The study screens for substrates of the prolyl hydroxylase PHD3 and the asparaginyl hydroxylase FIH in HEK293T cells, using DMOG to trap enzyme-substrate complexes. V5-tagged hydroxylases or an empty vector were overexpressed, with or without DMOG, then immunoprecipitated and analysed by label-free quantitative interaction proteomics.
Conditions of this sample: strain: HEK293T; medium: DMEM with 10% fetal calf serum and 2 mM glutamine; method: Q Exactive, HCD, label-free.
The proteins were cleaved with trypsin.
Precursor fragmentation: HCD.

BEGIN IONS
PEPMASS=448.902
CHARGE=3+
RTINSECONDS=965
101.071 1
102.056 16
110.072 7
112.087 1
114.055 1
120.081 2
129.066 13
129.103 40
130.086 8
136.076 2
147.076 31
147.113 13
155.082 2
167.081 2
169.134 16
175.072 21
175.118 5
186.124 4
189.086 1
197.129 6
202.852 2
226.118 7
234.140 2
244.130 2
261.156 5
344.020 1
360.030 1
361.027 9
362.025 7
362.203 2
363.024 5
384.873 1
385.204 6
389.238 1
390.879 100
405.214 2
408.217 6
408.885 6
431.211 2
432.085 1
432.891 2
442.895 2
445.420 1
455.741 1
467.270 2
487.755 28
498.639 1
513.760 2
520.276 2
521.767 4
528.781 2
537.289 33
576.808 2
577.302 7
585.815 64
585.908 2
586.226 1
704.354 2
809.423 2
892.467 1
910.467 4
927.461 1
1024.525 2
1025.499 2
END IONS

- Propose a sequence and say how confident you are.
  1) SSPVNRPSSATNK [secure]

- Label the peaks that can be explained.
  m/z 147.113: y1
m/z 261.156: y2
m/z 362.203: y3
m/z 520.276: y5
m/z 704.354: y7
m/z 487.755: y9 2+
m/z 537.289: y10 2+
m/z 585.815: y11 2+
m/z 390.879: y11 3+
m/z 175.072: b2
m/z 129.103: y1-H2O
m/z 130.086: y1-NH3
m/z 528.781: y10-NH3 2+
m/z 576.808: y11-H2O 2+
m/z 577.302: y11-NH3 2+
m/z 147.076: a2
m/z 244.130: a3
m/z 442.895: precursor-H2O 3+
m/z 169.134: internal PV-CO
m/z 197.129: internal PV
m/z 467.270: internal PVNR
m/z 112.087: Imm-R-NH3